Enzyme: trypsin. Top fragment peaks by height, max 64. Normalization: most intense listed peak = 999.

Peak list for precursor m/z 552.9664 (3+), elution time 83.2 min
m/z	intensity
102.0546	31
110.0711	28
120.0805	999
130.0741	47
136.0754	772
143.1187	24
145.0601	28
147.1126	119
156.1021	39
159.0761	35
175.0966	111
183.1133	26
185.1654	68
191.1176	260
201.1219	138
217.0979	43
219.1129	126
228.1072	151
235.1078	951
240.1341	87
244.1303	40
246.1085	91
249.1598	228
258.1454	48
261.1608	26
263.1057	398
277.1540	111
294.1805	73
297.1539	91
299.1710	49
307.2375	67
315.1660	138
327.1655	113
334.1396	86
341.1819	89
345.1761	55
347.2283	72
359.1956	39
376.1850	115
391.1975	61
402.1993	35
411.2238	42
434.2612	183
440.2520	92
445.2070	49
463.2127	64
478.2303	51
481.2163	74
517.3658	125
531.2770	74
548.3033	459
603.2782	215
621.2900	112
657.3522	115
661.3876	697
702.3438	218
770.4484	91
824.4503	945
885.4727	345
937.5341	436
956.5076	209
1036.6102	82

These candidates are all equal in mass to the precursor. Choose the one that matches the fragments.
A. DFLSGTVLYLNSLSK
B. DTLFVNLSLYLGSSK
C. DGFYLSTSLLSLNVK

The peptide is DFLSGTVLYLNSLSK (A). A count of matched b and y ions gives 11 for A, 1 for B and 1 for C.

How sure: high, 99%
Peak labels: 120.0805 = imm F, 235.1078 = a2, 824.4503 = y7, 136.0754 = imm Y, 661.3876 = y6, 548.3033 = y5, 937.5341 = y8, 263.1057 = b2, 249.1598 = LY-28 internal, 702.3438 = b7-18, 603.2782 = b6-18, 434.2612 = y4, 201.1219 = LS internal, 315.1660 = LNS internal, 147.1126 = y1, 376.1850 = b3, 621.2900 = b6, 277.1540 = LY internal, 297.1539 = LNS-18 internal, 246.1085 = SGT internal, 240.1341 = LSG-18 internal, 1036.6102 = y9, 531.2770 = y5-17, 347.2283 = y3, 391.1975 = YLN internal, 345.1761 = SGTV internal, 478.2303 = YLNS internal, 445.2070 = b4-18, 258.1454 = LSG internal, 159.0761 = GT internal, 402.1993 = NSLS internal, 145.0601 = SG internal, 183.1133 = LS-18 internal, 261.1608 = FL internal